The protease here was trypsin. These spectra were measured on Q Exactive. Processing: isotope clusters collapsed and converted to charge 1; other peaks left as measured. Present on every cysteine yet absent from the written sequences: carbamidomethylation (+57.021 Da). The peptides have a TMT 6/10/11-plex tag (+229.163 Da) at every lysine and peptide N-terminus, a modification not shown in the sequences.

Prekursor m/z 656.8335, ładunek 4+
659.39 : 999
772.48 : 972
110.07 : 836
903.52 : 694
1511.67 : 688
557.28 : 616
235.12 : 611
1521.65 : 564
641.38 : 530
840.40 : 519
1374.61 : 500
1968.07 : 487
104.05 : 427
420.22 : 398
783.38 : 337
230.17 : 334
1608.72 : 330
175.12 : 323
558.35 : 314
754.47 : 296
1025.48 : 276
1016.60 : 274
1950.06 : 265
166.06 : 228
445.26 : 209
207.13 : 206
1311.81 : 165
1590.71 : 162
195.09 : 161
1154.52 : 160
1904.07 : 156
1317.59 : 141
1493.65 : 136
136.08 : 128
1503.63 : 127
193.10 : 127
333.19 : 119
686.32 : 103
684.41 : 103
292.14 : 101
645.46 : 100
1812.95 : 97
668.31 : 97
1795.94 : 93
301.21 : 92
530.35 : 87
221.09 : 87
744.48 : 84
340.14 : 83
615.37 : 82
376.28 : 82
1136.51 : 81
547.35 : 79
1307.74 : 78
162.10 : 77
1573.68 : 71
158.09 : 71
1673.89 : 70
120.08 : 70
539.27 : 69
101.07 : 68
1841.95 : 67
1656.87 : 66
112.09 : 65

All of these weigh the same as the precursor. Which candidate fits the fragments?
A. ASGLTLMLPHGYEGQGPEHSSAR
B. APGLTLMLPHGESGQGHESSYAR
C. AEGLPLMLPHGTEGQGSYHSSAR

A: ASGLTLMLPHGYEGQGPEHSSAR. Matching the b and y ions to the spectrum gives 23 for A, 4 for B and 5 for C.

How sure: very strong
Interpreted peaks:
175.12 y(1)
333.19 y(3)
420.22 y(4)
557.28 y(5)
686.32 y(6)
783.38 y(7)
840.40 y(8)
1025.48 y(10)
1154.52 y(11)
1317.59 y(12)
1374.61 y(13)
1511.67 y(14)
1608.72 y(15)
301.21 b(1)
445.26 b(3)
558.35 b(4)
659.39 b(5)
772.48 b(6)
903.52 b(7)
1016.60 b(8)
1307.74 b(11)
1656.87 b(14)
1841.95 b(16)
158.09 y(1)-NH3
539.27 y(5)-H2O
668.31 y(6)-H2O
1136.51 y(11)-H2O
1493.65 y(14)-H2O
1590.71 y(15)-H2O
641.38 b(5)-H2O
754.47 b(6)-H2O
530.35 a(4)
744.48 a(6)
193.10 internal-GY-CO
195.09 internal-HG
207.13 internal-PH-CO
221.09 internal-GY
235.12 internal-PH
292.14 internal-PHG
101.07 immonium Q
104.05 immonium M
110.07 immonium H
112.09 immonium R-NH3
136.08 immonium Y
230.17 tag ion